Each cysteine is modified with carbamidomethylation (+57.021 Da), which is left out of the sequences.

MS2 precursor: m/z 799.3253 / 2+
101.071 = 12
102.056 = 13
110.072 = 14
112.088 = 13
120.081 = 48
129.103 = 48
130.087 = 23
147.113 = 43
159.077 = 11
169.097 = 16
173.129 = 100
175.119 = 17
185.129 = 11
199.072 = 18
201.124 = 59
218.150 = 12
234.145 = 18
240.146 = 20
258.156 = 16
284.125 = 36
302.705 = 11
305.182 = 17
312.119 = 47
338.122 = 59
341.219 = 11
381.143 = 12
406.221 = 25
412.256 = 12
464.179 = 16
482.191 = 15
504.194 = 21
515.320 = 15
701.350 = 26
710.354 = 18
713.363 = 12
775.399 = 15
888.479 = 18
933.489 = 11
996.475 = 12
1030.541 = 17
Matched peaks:
- y1, 147.11
- y2, 218.15
- y3, 305.18
- y6, 713.36
- y9, 996.48
- b2, 338.12
- y1-H2O, 129.10
- y1-NH3, 130.09
- y2-NH3, 201.12
- b2-H3PO4, 240.15
- b4-H3PO4, 504.19
- int(PAD), 284.13
- immonium R-NH3, 112.09
- immonium F, 120.08
Peptide matches: {"RT[Phospho]PS[Phospho]PADFFNSAK": 0.99}
Mods: phosphorylation on T2 and phosphorylation on S4
Formula: C64H98N18O26P2
Calculated mass: 1596.6375 Da
Mass error: -0.9 ppm
Bonds covered: 6 of 12
Protein: Peroxin 22-like protein (NCU03549, Q1K4L9)
Observed mass: 1596.636 Da
Residues the ladder does not order: R1-T2, P3-S4, P5-D7, F8-N10

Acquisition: The sample analysed here came from Neurospora crassa. Proteins were digested with trypsin. The instrument in this experiment was Q Exactive.